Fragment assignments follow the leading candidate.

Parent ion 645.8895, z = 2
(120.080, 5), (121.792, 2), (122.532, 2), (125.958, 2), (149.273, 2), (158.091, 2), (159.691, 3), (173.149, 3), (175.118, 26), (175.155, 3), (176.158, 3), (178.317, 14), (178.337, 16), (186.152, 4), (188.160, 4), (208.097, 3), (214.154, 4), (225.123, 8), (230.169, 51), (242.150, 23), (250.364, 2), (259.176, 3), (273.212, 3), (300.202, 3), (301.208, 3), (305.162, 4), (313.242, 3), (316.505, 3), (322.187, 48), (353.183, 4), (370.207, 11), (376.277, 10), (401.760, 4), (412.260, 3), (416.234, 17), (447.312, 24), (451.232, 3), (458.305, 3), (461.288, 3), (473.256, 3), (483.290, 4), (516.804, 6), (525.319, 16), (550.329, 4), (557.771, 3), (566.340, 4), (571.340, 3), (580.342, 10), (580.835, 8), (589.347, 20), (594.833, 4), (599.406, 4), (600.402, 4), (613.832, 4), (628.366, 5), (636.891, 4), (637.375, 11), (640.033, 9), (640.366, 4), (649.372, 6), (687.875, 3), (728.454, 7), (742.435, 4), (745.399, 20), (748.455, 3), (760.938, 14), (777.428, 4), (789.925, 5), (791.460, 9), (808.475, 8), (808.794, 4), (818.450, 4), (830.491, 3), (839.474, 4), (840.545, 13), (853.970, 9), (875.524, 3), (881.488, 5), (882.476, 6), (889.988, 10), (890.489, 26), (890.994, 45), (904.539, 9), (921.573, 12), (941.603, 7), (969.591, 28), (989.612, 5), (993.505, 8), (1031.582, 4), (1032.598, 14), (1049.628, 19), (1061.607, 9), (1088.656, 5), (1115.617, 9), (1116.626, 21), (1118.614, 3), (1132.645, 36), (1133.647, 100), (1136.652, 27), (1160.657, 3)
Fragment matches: 175.118 y1 | 322.187 y2 | 451.232 y3 | 921.573 y5 | 461.288 y5(2+) | 1049.628 y6 | 525.319 y6(2+) | 589.347 y7(2+) | 242.150 b2 | 370.207 b3 | 483.290 b4 | 840.545 b5 | 969.591 b6 | 158.091 y1-NH3 | 305.162 y2-NH3 | 791.460 y4-NH3 | 904.539 y5-NH3 | 1032.598 y6-NH3 | 516.804 y6-NH3(2+) | 1160.657 y7-NH3 | 580.342 y7-H2O(2+) | 580.835 y7-NH3(2+) | 225.123 b2-NH3 | 353.183 b3-NH3 | 412.260 b5-NH3(2+) | 214.154 a2 | 941.603 a6 | 637.375 p-NH3(2+) | 599.406 int QLK(+229.16) | 728.454 int QLK(+229.16)E | 120.080 imm(F) | 230.169 cleaved tag
Suggested sequence: LQQLK(+229.16)EFR
P(correct): 99%
Could also be: none found
Molecular formula: C56[13C]4H100N15[15N]O15; Monoisotopic mass: 1289.7659 Da; Precursor mass error: -1.1 ppm; Matched intensity: 40%; From protein: Threonine--tRNA ligase 1, cytoplasmic (TARS1, P26639); Position in protein: 708-715; Protein's organism: Homo sapiens; Measured neutral mass: 1289.764 Da; Order not fixed by the main ion series: none

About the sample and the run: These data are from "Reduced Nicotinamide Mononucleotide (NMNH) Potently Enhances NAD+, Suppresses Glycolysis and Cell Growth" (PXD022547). The sample derives from Homo sapiens. The sample: material: cultured cells. enzyme=trypsin. The measurements used Orbitrap Fusion Lumos as the mass spectrometer and HCD for fragmentation.